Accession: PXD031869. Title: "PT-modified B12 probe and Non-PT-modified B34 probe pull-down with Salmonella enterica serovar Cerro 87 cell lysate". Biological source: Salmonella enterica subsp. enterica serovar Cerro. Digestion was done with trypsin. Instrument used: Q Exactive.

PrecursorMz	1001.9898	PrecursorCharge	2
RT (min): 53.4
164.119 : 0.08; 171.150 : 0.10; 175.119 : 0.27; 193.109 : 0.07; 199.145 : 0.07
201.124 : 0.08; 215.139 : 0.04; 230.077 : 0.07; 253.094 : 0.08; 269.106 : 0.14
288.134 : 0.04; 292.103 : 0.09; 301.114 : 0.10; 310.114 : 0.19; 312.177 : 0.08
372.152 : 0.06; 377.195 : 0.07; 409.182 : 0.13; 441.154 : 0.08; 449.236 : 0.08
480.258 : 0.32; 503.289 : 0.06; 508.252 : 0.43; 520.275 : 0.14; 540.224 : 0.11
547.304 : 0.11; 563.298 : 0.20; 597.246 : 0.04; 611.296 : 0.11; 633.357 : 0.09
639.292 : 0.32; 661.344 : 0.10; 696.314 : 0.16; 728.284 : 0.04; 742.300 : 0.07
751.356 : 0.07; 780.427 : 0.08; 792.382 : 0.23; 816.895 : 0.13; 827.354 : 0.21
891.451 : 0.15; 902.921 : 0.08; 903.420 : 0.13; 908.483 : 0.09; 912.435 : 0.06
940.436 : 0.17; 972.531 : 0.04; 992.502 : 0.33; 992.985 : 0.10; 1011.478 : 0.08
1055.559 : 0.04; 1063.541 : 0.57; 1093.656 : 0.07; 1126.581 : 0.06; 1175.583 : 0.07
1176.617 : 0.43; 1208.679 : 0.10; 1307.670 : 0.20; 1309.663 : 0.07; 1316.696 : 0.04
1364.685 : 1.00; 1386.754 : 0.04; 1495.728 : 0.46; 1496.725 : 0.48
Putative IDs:
  VVGDHMGMLATVMNGLAMR | 99%
Modifications: none | Molecular formula: C83H143N25O24S4 | Theoretical neutral mass: 2001.9621 Da | Precursor mass error: +1.5 ppm | Share of listed intensity explained: 77% | Cleavages seen: 14 of 18 | Neutral mass: 2001.965 Da
Interpreted peaks: a2 = 171.150 | y1 = 175.119 | b2 = 199.145 | internal TV = 201.124 | internal DH = 253.094 | internal HM = 269.106 | internal GDH = 310.114 | y3 = 377.195 | internal VGDH = 409.182 | internal GDHM = 441.154 | a5 = 480.258 | b5 = 508.252 | y5 = 547.304 | a6 = 611.296 | b6 = 639.292 | y6 = 661.344 | b7 = 696.314 | y7 = 792.382 | y15++ = 816.895 | b8 = 827.354 | y8 = 891.451 | y17++ = 902.921 | y17++ isotope = 903.420 | b9 = 940.436 | y9 = 992.502 | precursor-H2O++ = 992.985 | b10 = 1011.478 | y10 = 1063.541 | y11 = 1176.617 | y12 = 1307.670 | y13 = 1364.685 | y14 = 1495.728 | y14 isotope = 1496.725